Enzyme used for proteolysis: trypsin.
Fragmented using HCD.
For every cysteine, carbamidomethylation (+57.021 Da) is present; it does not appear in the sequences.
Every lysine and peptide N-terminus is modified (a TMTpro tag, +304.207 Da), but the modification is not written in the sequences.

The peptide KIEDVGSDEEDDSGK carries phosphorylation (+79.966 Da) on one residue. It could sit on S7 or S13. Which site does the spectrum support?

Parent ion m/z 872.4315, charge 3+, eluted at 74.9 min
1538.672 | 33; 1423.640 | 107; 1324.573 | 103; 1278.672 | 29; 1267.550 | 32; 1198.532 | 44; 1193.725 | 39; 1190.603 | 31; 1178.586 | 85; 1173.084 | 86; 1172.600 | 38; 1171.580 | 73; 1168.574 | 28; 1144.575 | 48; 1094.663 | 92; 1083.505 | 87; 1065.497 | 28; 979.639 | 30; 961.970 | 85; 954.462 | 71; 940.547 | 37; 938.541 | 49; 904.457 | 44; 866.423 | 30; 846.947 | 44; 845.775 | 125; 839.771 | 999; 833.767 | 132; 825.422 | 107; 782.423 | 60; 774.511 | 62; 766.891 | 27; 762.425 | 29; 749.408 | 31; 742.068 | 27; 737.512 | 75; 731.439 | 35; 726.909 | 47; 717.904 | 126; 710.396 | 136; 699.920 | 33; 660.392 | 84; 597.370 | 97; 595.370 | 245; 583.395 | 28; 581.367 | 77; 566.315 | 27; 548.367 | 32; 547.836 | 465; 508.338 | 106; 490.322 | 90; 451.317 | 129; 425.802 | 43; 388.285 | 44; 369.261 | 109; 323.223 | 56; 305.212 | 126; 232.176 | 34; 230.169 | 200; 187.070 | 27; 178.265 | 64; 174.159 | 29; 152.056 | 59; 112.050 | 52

On the basis of y3 at 595.370, y4 at 710.396 and y5 at 825.422, the site that fits is S7, not S13. With the modification at S7, the peptide reads KIEDVGS[Phospho]DEEDDSGK.

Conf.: 99%
Fragment assignments: 305.212 [cleaved tag] | 369.261 [b1(2+)] | 425.802 [b2(2+)] | 451.317 [y1] | 490.322 [b3(2+)] | 508.338 [y2] | 547.836 [b4(2+)] | 595.370 [y3] | 597.370 [b5(2+)] | 660.392 [b7-98(2+)] | 710.396 [y4] | 717.904 [b8-98(2+)] | 737.512 [b1] | 766.891 [b8(2+)] | 782.423 [b9-98(2+)] | 825.422 [y5] | 839.771 [parent-98(3+)] | 846.947 [b10-98(2+)] | 866.423 [parent-18(3+)] | 904.457 [b11-98(2+)] | 954.462 [y6] | 961.970 [b12-98(2+)] | 979.639 [b3] | 1065.497 [y7-18] | 1083.505 [y7] | 1094.663 [b4] | 1193.725 [b5] | 1198.532 [y8] | 1267.550 [y9-98] | 1324.573 [y10-98] | 1423.640 [y11-98] | 1538.672 [y12-98]